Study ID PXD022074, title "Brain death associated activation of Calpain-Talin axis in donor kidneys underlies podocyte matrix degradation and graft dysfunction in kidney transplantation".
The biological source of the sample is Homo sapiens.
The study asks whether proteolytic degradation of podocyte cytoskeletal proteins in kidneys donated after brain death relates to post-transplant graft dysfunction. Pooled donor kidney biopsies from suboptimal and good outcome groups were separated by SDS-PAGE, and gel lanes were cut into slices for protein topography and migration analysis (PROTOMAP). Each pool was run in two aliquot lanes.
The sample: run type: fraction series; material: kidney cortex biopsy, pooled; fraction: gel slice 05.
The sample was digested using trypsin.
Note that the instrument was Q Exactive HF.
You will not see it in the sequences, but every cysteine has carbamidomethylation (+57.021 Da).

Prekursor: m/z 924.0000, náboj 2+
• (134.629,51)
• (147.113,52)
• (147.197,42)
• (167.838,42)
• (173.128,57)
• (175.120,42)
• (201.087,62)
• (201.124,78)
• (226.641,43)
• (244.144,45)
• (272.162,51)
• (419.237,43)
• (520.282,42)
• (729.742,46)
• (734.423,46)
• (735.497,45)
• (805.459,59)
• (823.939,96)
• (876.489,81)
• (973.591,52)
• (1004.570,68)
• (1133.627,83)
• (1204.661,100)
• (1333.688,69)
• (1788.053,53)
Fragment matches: 173.128 -> a2; 175.120 -> y1; 201.087 -> int. AE; 201.124 -> b2; 272.162 -> b3; 419.237 -> y3; 520.282 -> y4; 734.423 -> y6; 805.459 -> y7; 823.939 -> y15(2+); 876.489 -> y8; 1004.570 -> y9; 1133.627 -> y10; 1204.661 -> y11; 1333.688 -> y12
Possible sequences: {"TVAELEAEKAATITPFR": "99%"}
PTMs: none | Formula: C82H135N21O27 | Calculated mass: 1845.9836 Da | Error: +1.0 ppm | Bond coverage: 12 of 16 | Species: Homo sapiens